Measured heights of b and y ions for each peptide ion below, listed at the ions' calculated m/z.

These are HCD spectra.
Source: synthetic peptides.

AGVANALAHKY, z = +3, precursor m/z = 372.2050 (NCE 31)
129.066 53 b2
182.081 16 y1
228.134 34 b3
259.640 3 y4(2+)
299.171 17 b4
310.176 100 y2
316.182 9 y5(2+)
351.700 21 y6(2+)
408.722 38 y7(2+)
413.214 15 b5
444.240 74 y8(2+)
447.235 97 y3
484.251 13 b6
493.775 9 y9(2+)
518.272 98 y4
522.285 12 y10(2+)
597.336 3 b7
631.356 65 y5
702.393 65 y6
816.436 51 y7
887.473 62 y8

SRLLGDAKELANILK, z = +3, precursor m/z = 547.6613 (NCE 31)
147.113 31 y1
244.140 3 b2
244.166 1 y4(2+)
260.197 18 y2
321.682 1 b6(2+)
357.224 2 b3
373.281 4 y3
421.248 2 b8(2+)
464.795 13 y8(2+)
470.309 7 b4
485.769 24 b9(2+)
487.324 5 y4
500.314 53 y9(2+)
527.330 3 b5
542.311 19 b10(2+)
558.361 18 y5
577.830 6 b11(2+)
586.338 2 y11(2+)
634.852 21 b12(2+)
642.357 100 b6
642.880 1 y12(2+)
671.445 26 y6
691.394 17 b13(2+)
699.422 3 y13(2+)
713.394 39 b7
747.936 4 b14(2+)
800.488 42 y7
841.489 6 b8
928.583 2 y8
970.532 2 b9
1083.616 1 b10

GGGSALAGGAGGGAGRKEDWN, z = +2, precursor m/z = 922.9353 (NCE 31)
259.104 16 b4
319.140 5 y2
330.141 68 b5
443.225 37 b6
514.262 32 b7
666.308 21 y14(2+)
699.342 11 b10
701.827 26 y15(2+)
706.355 21 b18(2+)
758.369 42 y16(2+)
763.869 84 b19(2+)
856.909 37 b20(2+)
865.914 21 y19(2+)
904.427 11 y7
975.464 11 y8
1032.486 11 y9
1089.507 16 y10
1146.529 58 y11
1217.566 11 y12
1274.587 32 y13
1331.609 100 y14
1402.646 79 y15

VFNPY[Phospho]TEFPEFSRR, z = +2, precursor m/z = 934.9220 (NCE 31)
175.119 15 y1
247.144 5 b2
331.220 2 y2
361.187 7 b3
469.746 3 y7(2+)
565.320 8 y4
584.791 15 y9(2+)
694.363 3 y5
754.832 100 y11(2+)
791.416 42 y6
811.854 48 y12(2+)
885.388 20 y13(2+)
938.484 12 y7
1078.428 4 b8
1168.575 5 y9
1508.657 13 y11

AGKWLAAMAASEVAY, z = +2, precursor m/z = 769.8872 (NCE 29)
129.066 2 b2
182.081 100 y1
253.118 98 y2
257.161 10 b3
352.187 12 y3
415.223 7 b8(2+)
443.240 16 b4
450.742 24 b9(2+)
481.229 2 y4
486.260 24 b10(2+)
529.776 12 b11(2+)
556.324 40 b5
594.298 22 b12(2+)
627.361 44 b6
639.298 3 y6
643.832 12 b13(2+)
679.350 6 b14(2+)
698.398 38 b7
710.336 2 y7
829.439 34 b8
900.476 33 b9
971.513 32 b10
1058.545 13 b11
1187.588 41 b12
1286.656 19 b13
1357.693 6 b14

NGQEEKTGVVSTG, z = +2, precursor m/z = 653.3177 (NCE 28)
172.072 9 b2
177.087 89 y2
264.119 77 y3
300.130 44 b3
363.187 11 y4
429.173 21 b4
472.228 21 b9(2+)
521.762 20 b10(2+)
558.215 32 b5
565.278 11 b11(2+)
748.420 16 y8
787.358 17 b7
844.380 35 b8
877.463 29 y9
943.448 100 b9
1006.505 37 y10
1042.516 96 b10
1129.548 22 b11